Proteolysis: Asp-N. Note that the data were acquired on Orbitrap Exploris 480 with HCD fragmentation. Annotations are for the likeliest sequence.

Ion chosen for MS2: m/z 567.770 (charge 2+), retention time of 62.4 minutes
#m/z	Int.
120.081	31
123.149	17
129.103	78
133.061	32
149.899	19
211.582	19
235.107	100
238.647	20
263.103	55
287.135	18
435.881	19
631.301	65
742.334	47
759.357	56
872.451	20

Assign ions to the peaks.
y1 +N	133.061
y3 +PG	287.135
y6 +GRM	631.301
y7 +Q	759.357
y8 +L	872.451
b2 +DF	263.103
y7-NH3	742.334
a2	235.107
immonium F	120.081

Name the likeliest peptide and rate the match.
DFLQGRMPGN, firm

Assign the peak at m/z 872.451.
The signal at m/z 872.451 corresponds to y8, namely the last 8 residues (LQGRMPGN), charge 1+.

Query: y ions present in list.
y1, y3, y6, y7 and y8.

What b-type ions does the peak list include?
b2.